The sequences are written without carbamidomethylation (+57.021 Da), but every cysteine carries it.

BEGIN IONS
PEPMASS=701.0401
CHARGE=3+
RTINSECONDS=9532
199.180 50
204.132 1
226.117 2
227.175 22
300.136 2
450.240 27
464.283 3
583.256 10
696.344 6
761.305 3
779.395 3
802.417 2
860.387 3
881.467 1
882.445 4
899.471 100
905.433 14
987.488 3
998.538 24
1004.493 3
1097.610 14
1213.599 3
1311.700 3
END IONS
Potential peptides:
1. LLAGNTGYDVVVPSNHFLGK [very likely, 90%]
Elemental formula: C96H149N25O28
Calculated monoisotopic mass: 2100.1004 Da
Error: -0.9 ppm
Taxon: Pseudomonas putida
Observed mass: 2100.098 Da
Marked peaks: 899.471 = y8; 199.180 = a2; 450.240 = y8^2; 998.538 = y9; 227.175 = b2; 1097.610 = y10; 905.433 = b9; 583.256 = int. PSNHF; 696.344 = int. PSNHFL; 882.445 = y8-17; 1311.700 = y12; 1004.493 = b10; 464.283 = y4; 802.417 = y7; 204.132 = y2; 881.467 = y8-18

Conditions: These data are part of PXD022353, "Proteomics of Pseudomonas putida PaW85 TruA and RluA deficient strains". Sample origin: Pseudomonas putida KT2440. Sample conditions: strain: PaW85 (KT2440 isogenic); material: whole cells; genotype: rluA deletion; medium: M9 glucose + casamino acids; time: mid-log phase. Enzymatic digestion was performed using trypsin. Tandem mass spectra were obtained on LTQ Orbitrap XL.